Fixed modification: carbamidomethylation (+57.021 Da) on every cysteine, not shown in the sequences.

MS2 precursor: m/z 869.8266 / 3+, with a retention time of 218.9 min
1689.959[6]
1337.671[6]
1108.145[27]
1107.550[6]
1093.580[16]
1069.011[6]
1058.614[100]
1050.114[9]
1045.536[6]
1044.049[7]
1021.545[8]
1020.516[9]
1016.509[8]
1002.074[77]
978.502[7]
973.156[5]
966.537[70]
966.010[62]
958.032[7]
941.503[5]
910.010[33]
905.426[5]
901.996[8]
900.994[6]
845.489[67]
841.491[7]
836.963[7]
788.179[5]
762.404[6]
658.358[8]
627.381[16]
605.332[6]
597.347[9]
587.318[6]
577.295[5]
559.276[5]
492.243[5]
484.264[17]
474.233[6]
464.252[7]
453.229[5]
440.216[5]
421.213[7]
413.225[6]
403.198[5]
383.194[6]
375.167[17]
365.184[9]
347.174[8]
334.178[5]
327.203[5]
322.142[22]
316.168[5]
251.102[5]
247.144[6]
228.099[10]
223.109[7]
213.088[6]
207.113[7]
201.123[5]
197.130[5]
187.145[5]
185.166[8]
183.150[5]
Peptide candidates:
1. ASSFVLALEPELESRLAHLGVQIK (90%)
Mods: none; Formula: C118H195N31O35; Calculated monoisotopic mass: 2606.4432 Da; Precursor error: +5.7 ppm; Source protein: Dolichyl-diphosphooligosaccharide--protein glycosyltransferase subunit 1 (Rpn1, Q91YQ5); Protein positions: 67-90; Organism: Mus musculus; Neutral mass: 2606.458 Da; Residues whose order the peaks leave open: A1-F4, A7-L8, P10-K24
Ion assignments: 228.099 is b3-H2O, 247.144 is int FV, 316.168 is int SFV-H2O, 322.142 is int SSF, 334.178 is int SFV, 375.167 is b4-H2O, 421.213 is int SSFV, 464.252 is a5, 474.233 is b5-H2O, 492.243 is b5, 587.318 is b6-H2O, 605.332 is b6, 658.358 is b7-H2O, 845.489 is y15(2+), 900.994 is y16-H2O(2+), 910.010 is y16(2+), 958.032 is y17-NH3(2+), 1002.074 is y18(2+), 1050.114 is y19-NH3(2+), 1058.614 is y19(2+), 1108.145 is y20(2+), 1689.959 is y15

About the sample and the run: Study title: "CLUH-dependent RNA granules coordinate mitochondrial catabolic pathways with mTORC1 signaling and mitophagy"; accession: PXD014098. The specimen is from Mus musculus. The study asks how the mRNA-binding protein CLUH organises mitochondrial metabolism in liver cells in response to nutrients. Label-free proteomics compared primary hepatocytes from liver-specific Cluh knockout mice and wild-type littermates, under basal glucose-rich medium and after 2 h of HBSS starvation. Conditions of this sample: material: primary hepatocytes; genotype: liver-specific Cluh knockout. Proteolysis: trypsin. These are HCD spectra acquired on Q Exactive.